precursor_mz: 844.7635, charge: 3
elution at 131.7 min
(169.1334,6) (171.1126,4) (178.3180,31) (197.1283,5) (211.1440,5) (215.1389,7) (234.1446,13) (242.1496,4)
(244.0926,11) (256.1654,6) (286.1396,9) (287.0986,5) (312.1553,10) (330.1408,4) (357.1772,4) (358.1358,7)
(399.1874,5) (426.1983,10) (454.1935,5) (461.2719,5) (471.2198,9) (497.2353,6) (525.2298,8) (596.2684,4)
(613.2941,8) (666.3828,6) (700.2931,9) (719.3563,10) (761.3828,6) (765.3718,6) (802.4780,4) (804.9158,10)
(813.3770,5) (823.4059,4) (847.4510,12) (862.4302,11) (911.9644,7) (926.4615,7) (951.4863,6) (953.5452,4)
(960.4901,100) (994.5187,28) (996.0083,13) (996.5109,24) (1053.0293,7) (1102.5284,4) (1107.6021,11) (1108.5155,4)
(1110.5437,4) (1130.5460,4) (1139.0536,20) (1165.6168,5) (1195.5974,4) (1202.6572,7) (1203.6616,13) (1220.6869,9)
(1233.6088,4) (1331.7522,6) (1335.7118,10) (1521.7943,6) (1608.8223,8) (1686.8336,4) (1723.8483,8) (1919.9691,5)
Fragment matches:
234.1446,y2
461.2719,y4
719.3563,y6
847.4510,y7
994.5187,y8
1107.6021,y9
1220.6869,y10
1335.7118,y11
1521.7943,y12
1608.8223,y13
804.9158,y13^2
1723.8483,y14
862.4302,y14^2
911.9644,y15^2
1919.9691,y16
960.4901,y16^2
996.0083,y17^2
1053.0293,y18^2
1110.5437,y19^2
1139.0536,y20^2
1195.5974,y21^2
256.1654,b3
613.2941,b7
1203.6616,y10-NH3
951.4863,y16-H2O^2
1130.5460,y20-NH3^2
525.2298,b6-NH3
596.2684,b7-NH3
169.1334,int. PV-CO
171.1126,int. LG
197.1283,int. PV
242.1496,int. ALG
244.0926,int. EN
286.1396,int. LGD
287.0986,int. GDN
312.1553,int. PVD
357.1772,int. ENI
358.1358,int. GDNA
399.1874,int. PVDS
700.2931,int. PVDSWD
996.5109,y17^2+i
Interpretation: AALGDNAPVDSWDLIFKEENISK, probability 0.50 or AALGDNAPVDSWDLIFKEENLSK, probability 0.50
Precursor neutral mass: 2531.269 Da

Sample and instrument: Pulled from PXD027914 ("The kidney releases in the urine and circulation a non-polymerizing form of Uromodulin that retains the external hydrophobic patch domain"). Sample conditions: organism: Homo sapiens; method: Orbitrap Fusion Lumos, trypsin digest, EThcD. Proteins were cut into peptides with trypsin. The data were collected using HCD fragmentation.